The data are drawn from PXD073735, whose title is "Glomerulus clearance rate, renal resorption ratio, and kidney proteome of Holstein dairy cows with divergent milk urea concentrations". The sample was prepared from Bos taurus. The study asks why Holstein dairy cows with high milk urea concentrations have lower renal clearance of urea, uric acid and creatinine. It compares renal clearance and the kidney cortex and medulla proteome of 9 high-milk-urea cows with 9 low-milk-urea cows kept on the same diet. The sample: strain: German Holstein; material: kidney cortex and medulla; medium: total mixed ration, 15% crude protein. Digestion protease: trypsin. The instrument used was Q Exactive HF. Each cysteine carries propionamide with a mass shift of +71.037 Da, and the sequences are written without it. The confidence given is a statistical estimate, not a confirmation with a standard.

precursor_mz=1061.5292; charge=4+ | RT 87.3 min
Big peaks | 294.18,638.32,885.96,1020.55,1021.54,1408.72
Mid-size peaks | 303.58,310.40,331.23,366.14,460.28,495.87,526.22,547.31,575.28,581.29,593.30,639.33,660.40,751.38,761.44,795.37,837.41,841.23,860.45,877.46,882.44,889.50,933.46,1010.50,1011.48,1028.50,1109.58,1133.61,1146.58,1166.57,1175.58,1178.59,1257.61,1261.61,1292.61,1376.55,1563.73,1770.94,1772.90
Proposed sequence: SAFSSLSTSQNLSPAQDNPVNVDLPPVSEQIMQTLSELAK, probability 0.90
Mods: none
Theoretical neutral mass: 4242.1002 Da
Intensity explained: 46%
Source protein: Exocyst complex component Sec8 (EXOC4, A6QLD1)
Neutral mass: 4242.088 Da
Order not shown by the fragments: S1-L6, S7-L24, P25-Q30, L38-K40
What each peak is: 885.96 y16++; 1020.55 y9+; 294.18 int PPV; 889.50 y8+; 1770.94 y16+; 877.46 y16-NH3++; 526.22 int PAQDN; 1292.61 b13-H2O+; 547.31 y5+; 761.44 y7+; 660.40 y6+; 1133.61 y10+; 575.28 b6-H2O+; 460.28 y4+; 331.23 y3+; 593.30 b6+